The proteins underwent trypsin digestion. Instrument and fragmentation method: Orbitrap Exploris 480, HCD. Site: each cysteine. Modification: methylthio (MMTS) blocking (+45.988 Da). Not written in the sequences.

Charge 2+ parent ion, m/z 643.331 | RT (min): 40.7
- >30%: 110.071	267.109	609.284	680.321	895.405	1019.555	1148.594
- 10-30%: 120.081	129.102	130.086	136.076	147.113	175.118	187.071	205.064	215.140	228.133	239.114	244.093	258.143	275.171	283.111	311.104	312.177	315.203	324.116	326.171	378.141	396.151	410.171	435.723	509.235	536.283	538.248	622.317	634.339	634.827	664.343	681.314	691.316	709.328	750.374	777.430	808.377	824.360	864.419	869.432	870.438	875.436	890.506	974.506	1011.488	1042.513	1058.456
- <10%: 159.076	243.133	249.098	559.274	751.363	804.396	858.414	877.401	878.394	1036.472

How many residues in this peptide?
The peptide has 10 residues.

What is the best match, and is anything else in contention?
HEEILQNFQK
Probability: 99%

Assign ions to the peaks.
Imm-H 110.071
b2 267.109
y8 1019.555
y9 1148.594
Imm-F 120.081
y1 147.113
y1-H2O 129.102
b7 864.419
b4 509.235
b5 622.317
b3 396.151
b6 750.374
int. EI-CO 215.140
b8 1011.488
a2 239.114
y6 777.430
y7 890.506
y4 536.283
y2-NH3 258.143
y2 275.171
y5 664.343
y1-NH3 130.086
b3-H2O 378.141
b2-H2O 249.098
int. EI 243.133
Probable second peptide in the scan: GEGM(+15.99)SQAATICR [z=2] - y1 175.118, b2 187.071, b3 244.093, y2 324.116, y4 538.248, y5 609.284, y6 680.321, y7 808.377